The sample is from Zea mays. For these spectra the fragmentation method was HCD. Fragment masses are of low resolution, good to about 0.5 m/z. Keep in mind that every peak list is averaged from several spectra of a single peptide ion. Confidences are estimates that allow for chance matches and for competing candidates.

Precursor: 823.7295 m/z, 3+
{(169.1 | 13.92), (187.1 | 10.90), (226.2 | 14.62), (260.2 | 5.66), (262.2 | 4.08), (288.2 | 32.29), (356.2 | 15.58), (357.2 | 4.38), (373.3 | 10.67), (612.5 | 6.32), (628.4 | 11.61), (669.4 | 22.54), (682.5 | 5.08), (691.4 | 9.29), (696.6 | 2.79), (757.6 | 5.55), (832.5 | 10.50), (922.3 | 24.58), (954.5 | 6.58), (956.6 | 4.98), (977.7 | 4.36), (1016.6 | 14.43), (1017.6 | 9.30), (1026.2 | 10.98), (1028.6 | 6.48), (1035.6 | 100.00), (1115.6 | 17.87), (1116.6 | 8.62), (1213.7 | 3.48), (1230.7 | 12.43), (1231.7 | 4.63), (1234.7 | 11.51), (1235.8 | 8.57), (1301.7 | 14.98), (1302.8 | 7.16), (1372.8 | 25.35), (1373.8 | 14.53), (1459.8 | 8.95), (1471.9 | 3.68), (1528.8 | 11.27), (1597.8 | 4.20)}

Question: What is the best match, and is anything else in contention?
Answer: EGTIPEEGGAGVAADSAEAERPLDK
Confidence in the match: 99%
Next best: none in contention

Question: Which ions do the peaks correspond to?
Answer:
* 288.2 = b3
* 1372.8 = y13
* 922.3 = y19++
* 1115.6 = y10
* 1301.7 = y12
* 1373.8 = y13 isotope
* 169.1 = b2-H2O
* 1230.7 = y11
* 628.4 = y5
* 1528.8 = y15
* 1026.2 = y21-H2O++
* 187.1 = b2
* 373.3 = a4
* 1116.6 = y10 isotope
* 1302.8 = y12 isotope
* 1028.6 = y9
* 260.2 = a3
* 757.6 = y6
* 1231.7 = y11 isotope
* 977.7 = y20-H2O++
* 262.2 = y2
* 1471.9 = y14
* 1213.7 = y11-NH3

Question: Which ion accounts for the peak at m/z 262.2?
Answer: m/z 262.2 represents y2, namely the last 2 residues (DK), charge 1+.